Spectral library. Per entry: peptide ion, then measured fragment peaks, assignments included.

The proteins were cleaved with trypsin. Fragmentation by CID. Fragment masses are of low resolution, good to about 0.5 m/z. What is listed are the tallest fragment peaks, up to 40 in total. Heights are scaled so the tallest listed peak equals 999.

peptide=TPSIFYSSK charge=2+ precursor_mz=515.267
171.22[57] a2
199.13[168] b2
235.18[83]
263.19[47]
268.21[90] b3-H2O
274.28[57]
280.31[46]
286.24[58] b3
321.27[74] y3
351.73[53]
371.35[50] a4
381.30[122] b4-H2O
383.42[57]
427.34[71]
567.98[130]
600.50[92]
605.72[98]
611.33[75]
613.40[43] y5-H2O
631.38[999] y5
632.36[289] y5 isotope
641.05[157]
656.75[47]
657.60[46]
682.43[64]
692.66[68]
709.43[49] b6
721.14[122]
744.49[362] y6
745.45[121] y6 isotope
767.47[208]
768.50[60]
769.73[231]
783.48[78]
813.47[172] y7-H2O
814.49[61]
831.50[816] y7
832.52[271] y7 isotope
841.49[42]
928.46[54] y8
Confidence: 99%

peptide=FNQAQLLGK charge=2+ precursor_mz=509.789
204.19[418] y2
245.23[158] b2-NH3
262.19[275] b2
317.32[336] y3
344.32[103]
370.40[150]
373.28[139] b3-NH3
379.47[105] y7++
387.05[444]
416.35[330]
417.37[153]
418.98[144]
425.33[123]
426.31[136]
427.42[111]
430.40[310] y4
538.36[113]
539.28[114]
558.39[374] y5
573.35[141]
574.38[234]
585.39[126]
629.45[999] y6
630.48[154] y6 isotope
659.49[327]
660.47[145]
668.40[96]
682.37[212]
685.38[142] b6-NH3
740.48[149] y7-NH3
757.52[891] y7
758.51[238] y7 isotope
772.59[97]
774.52[100]
795.57[168]
796.53[108]
798.48[242] b7-NH3
815.50[230] b7
833.52[127]
871.49[129] y8
Confidence: 99%

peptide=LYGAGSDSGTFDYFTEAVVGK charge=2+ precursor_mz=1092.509
473.39[159] y5
664.34[136] b7
703.43[354] y7
850.54[424] y8
851.57[154] y8 isotope
891.60[164] b10-H2O
892.50[144]
926.58[131]
936.69[138]
945.82[536]
954.79[999] y19++
955.57[165]
1013.64[428] y9
1014.61[325] y9 isotope
1128.62[556] y10
1129.64[330] y10 isotope
1130.67[135]
1153.61[134] b12-H2O
1171.58[153] b12
1172.61[125] b12 isotope
1275.71[659] y11
1276.68[444] y11 isotope
1316.68[143] b13-H2O
1376.78[277] y12
1377.75[258] y12 isotope
1433.77[556] y13
1434.77[444] y13 isotope
1435.78[159]
1520.78[535] y14
1521.88[536] y14 isotope
1522.86[172]
1635.84[234] y15
1636.88[221] y15 isotope
1723.01[142] y16
1723.95[122] y16 isotope
1779.90[273] y17
1780.86[279] y17 isotope
1864.20[166]
1883.54[123]
1983.18[130]
Confidence: 99%

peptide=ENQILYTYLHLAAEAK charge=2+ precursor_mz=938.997
354.17[156] b3-H2O
372.24[74] b3
467.28[159] b4-H2O
485.27[88] b4
489.25[88] y5
580.29[109] b5-H2O
598.29[82] b5
602.31[135] y6
683.32[119]
697.18[89] y12++
739.43[350] y7
740.43[86] y7 isotope
744.41[81] b6-NH3 or y13-H2O++
808.83[146]
844.49[74] b7-H2O
852.52[258] y8
853.53[71] y8 isotope
965.52[70]
1015.54[362] y9
1016.54[159] y9 isotope
1116.59[749] y10
1117.59[332] y10 isotope
1175.59[403]
1176.63[366]
1177.62[153]
1246.63[111]
1247.66[110]
1261.73[86] y11-H2O
1275.65[82] b10
1279.66[999] y11
1280.68[497] y11 isotope
1388.81[70] b11
1389.82[71] b11 isotope
1392.74[594] y12
1393.74[349] y12 isotope
1459.71[77] b12
1505.83[106] y13
1506.87[96] y13 isotope
1659.82[137] b14
1660.87[86] b14 isotope
Confidence: 99%